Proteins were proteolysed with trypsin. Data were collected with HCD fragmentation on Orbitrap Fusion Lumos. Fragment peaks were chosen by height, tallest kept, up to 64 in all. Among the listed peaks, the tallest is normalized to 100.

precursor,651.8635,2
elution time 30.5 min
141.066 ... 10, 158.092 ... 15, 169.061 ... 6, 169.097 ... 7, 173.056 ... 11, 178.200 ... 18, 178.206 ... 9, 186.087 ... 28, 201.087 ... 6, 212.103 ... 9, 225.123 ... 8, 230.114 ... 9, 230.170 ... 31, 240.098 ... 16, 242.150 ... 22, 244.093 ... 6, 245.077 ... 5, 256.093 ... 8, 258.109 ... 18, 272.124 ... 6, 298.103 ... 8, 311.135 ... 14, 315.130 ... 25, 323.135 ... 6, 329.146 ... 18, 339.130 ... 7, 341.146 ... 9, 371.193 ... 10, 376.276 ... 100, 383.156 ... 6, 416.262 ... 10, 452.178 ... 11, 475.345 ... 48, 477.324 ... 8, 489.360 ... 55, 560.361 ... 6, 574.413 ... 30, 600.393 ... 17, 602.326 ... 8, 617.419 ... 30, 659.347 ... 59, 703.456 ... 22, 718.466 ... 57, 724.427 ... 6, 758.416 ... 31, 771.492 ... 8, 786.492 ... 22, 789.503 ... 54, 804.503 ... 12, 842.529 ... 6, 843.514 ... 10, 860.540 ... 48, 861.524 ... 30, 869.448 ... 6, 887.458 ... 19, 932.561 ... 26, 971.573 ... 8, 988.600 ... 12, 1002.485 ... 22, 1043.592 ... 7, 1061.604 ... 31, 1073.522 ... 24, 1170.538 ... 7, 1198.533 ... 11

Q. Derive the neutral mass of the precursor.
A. 1301.712 Da [(m/z − 1.00728) × 2].

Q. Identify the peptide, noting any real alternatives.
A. NAEQAATQLK[+229.1629] (confidence 99%)

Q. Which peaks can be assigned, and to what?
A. 376.276 is y1 | 489.360 is y2 | 617.419 is y3 | 718.466 is y4 | 789.503 is y5 | 860.540 is y6 | 988.600 is y7 | 186.087 is b2 | 315.130 is b3 | 600.393 is y3-NH3 | 771.492 is y5-H2O | 842.529 is y6-H2O | 843.514 is y6-NH3 | 971.573 is y7-NH3 | 169.061 is b2-NH3 | 298.103 is b3-NH3 | 158.092 is a2 | 201.087 is int. AE | 212.103 is int. TQ-H2O | 230.114 is int. TQ | 240.098 is int. EQ-H2O | 242.150 is int. QL | 258.109 is int. EQ | 311.135 is int. AEQ-H2O | 329.146 is int. AEQ | 230.170 is whole tag

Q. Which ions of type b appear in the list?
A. b2 and b3.

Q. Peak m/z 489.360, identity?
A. m/z 489.360 is identified as y2, representing the last 2 residues (LK), charge 1+.

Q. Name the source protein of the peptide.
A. Kinectin (Ktn1, Q61595), residues 481 to 490.